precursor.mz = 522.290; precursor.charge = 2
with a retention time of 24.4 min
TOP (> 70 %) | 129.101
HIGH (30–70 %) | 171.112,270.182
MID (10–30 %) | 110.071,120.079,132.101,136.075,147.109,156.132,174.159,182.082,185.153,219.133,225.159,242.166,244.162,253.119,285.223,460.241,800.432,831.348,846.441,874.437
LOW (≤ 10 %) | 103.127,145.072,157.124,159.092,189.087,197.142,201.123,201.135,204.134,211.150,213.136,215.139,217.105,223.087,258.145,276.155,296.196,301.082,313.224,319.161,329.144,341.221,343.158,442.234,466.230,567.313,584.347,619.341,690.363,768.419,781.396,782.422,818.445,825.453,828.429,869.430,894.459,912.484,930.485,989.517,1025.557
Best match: IKLDNPSGSL
Confidence in the match: 99%
Modifications: none | Share of listed intensity explained: 17% | Cleavages seen: 5 of 9 | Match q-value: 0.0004 | Peptide ends: one end was not made by the enzyme
Marked peaks: 132.10: y1 | 201.12: y2-H2O | 219.13: y2 | 225.16: b2-NH3 | 258.15: y3-H2O | 276.16: y3 | 442.23: y5-H2O | 460.24: y5 | 567.31: b5-NH3 | 584.35: b5 | 768.42: b7 | 825.45: b8 | 894.46: b9-H2O | 912.48: b9 | 930.49: y9

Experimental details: The sample was digested using trypsin.